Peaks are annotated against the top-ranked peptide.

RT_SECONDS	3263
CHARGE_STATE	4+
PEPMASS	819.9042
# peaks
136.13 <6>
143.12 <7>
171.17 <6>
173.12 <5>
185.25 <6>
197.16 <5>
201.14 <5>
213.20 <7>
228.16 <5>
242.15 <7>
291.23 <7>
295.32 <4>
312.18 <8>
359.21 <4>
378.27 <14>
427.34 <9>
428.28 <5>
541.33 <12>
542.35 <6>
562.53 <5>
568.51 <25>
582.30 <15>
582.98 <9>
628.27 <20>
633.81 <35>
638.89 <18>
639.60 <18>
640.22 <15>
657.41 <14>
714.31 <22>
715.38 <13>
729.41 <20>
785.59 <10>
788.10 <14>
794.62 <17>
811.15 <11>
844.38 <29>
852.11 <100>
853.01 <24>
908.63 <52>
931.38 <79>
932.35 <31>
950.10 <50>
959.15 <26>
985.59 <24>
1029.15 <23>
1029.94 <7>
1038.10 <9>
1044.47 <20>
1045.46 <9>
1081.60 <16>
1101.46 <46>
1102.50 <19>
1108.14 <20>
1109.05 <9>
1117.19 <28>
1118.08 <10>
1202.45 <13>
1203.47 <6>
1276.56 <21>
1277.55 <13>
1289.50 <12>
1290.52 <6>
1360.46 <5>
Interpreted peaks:
- 291.23: y(3)
- 378.27: y(4)
- 541.33: y(5)
- 628.27: y(6)
- 729.41: y(7)
- 844.38: y(8)
- 931.38: y(9)
- 1044.47: y(10)
- 1101.46: y(11)
- 1202.45: y(12)
- 1289.50: y(13)
- 1360.46: y(14)
- 788.10: y(16)++
- 582.30: b(10)++
- 638.89: b(11)++
- 794.62: b(14)++
- 852.11: b(15)++
- 568.51: b(15)+++
- 908.63: b(16)++
- 959.15: b(17)++
- 1038.10: b(19)++
- 950.10: b(17)-H2O++
- 985.59: b(18)-H2O++
- 1029.15: b(19)-H2O++
- 1108.14: b(21)-H2O++
- 1117.19: b(21)++ or y(22)-H2O++
- 1276.56: b(11) or y(25)++
- 136.13: imm Y
- 932.35: y(9) iso1
- 1045.46: y(10) iso1
- 1102.50: y(11) iso1
- 1203.47: y(12) iso1
- 1290.52: y(13) iso1
Candidates: {"EQIRQAQDGHLPTLDLTASTGISDTSYSGSK": "99%"}
Modifications: none
Monoisotopic mass: 3275.5906 Da
Mass error: -0.9 ppm
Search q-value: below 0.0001
Residues the ladder does not order: E1-H10, P12-L14, G29-K31

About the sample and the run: Digestion: trypsin. Measured on Orbitrap Fusion (HCD). Fragment m/z values are accurate only to about 0.5.